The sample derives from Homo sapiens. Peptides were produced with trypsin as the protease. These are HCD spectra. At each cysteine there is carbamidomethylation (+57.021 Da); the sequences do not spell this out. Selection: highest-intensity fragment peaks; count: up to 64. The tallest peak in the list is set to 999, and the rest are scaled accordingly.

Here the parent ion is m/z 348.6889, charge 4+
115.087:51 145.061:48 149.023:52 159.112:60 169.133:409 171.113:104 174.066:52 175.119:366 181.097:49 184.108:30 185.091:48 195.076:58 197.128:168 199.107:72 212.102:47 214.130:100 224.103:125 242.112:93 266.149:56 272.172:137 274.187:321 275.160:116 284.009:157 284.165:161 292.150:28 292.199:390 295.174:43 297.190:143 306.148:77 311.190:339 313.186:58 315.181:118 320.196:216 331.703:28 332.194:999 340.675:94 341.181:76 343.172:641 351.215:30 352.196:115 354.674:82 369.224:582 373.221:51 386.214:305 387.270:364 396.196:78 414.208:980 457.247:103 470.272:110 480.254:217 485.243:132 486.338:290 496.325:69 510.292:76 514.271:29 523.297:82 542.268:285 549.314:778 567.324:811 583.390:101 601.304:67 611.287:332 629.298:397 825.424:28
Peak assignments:
145.061  internal GS
169.133  internal PV-CO
171.113  internal PT-CO
175.119  y1
181.097  internal PT-H2O
185.091  internal SP
197.128  internal PV
199.107  internal PT
214.130  b2
224.103  internal GSP-H2O
242.112  internal GSP
272.172  y2
275.160  y5-H2O(2+)
284.165  y5(2+)
306.148  b7-H2O(2+)
315.181  a3
341.181  internal GSPV
343.172  b3
351.215  y3-H2O
352.196  y3-NH3
354.674  b8-H2O(2+)
369.224  y3
373.221  y7-H2O(2+)
386.214  a4
396.196  b4-H2O
414.208  b4
457.247  a5
470.272  y4
485.243  b5
514.271  a6
542.268  b6
549.314  y5-H2O
567.324  y5
601.304  a7
611.287  b7-H2O
629.298  b7
825.424  b9
Proposed peptide: RGEAAGSPVPTPPR
Confidence in the match: 99%
Molecular formula: C59H98N20O19
Monoisotopic mass: 1390.7317 Da
Share of listed intensity explained: 65%
Source protein: Bcl-2-like protein 12 (BCL2L12, Q9HB09)
Protein's organism: Homo sapiens
Observed mass: 1390.726 Da